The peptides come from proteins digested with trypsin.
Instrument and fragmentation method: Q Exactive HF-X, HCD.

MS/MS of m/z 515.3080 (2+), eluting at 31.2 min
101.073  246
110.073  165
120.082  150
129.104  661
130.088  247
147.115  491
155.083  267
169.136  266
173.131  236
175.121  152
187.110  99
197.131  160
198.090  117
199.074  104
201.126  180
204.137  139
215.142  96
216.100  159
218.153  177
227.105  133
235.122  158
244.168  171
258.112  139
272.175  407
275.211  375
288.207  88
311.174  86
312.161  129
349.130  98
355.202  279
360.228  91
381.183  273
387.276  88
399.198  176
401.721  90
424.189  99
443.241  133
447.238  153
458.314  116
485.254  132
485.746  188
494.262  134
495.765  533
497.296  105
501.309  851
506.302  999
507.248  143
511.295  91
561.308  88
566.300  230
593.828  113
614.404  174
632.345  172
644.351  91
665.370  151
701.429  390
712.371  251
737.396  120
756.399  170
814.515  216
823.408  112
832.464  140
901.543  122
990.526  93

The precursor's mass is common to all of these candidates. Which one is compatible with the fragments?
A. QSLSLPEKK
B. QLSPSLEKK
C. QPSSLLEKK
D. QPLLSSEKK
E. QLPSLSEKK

A; QSLSLPEKK. Matched b and y ions: 7 for A, 4 for B, 3 for C, 3 for D and 3 for E.

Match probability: 0.99
Peaks accounted for: 506.302 -> p-H2O^2+; 501.309 -> y4; 129.104 -> y1-H2O; 147.115 -> y1; 701.429 -> y6; 275.211 -> y2; 355.202 -> int. PEK; 130.088 -> y1-NH3; 101.073 -> a1; 814.515 -> y7; 216.100 -> b2; 312.161 -> b3-NH3; 901.543 -> y8; 737.396 -> b7-H2O; 198.090 -> b2-H2O; 199.074 -> b2-NH3; 511.295 -> b5-H2O; 311.174 -> b3-H2O